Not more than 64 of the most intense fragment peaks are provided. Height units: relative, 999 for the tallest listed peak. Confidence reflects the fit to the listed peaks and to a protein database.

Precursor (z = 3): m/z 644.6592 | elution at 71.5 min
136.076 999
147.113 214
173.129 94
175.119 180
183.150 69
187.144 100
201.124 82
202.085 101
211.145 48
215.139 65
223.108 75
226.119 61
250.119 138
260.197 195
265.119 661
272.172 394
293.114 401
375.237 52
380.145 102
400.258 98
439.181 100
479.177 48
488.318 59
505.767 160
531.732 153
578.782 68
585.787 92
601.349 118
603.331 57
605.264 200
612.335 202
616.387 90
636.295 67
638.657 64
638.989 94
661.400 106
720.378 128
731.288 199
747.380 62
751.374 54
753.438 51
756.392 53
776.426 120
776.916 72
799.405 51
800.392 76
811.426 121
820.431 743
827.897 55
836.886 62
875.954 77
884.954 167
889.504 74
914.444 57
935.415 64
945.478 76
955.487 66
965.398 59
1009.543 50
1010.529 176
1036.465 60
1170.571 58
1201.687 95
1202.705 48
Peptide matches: {"YESLTDPSKLDSGKELK, carrying a sodium ion in place of a proton (+21.982 Da) at an undetermined site": "highly likely, 90%"}
Neutral mass: 1930.956 Da
Fragment matches: 147.113: y1+, 260.197: y2+, 661.400: y6+, 776.426: y7+, 889.504: y8+, 1201.687: y11+, 601.349: y11++, 720.378: y13++, 776.916: y14++, 820.431: y15++, 884.954: y16++, 293.114: b2+, 380.145: b3+, 731.288: b6+, 578.782: b10++, 636.295: b11++, 836.886: b15++, 811.426: y15-H2O++, 875.954: y16-H2O++, 827.897: b15-H2O++, 265.119: a2+, 638.657: prec-H2O+++, 638.989: prec-NH3+++, 173.129: int. SL-CO, 187.144: int. LT-CO, 201.124: int. SL, 215.139: int. LT, 439.181: int. SLTD(+21.98), 136.076: immonium Y

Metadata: Organisms in this study: Homo sapiens and Mus musculus. Proteins were digested with trypsin. Source instrument: Q Exactive.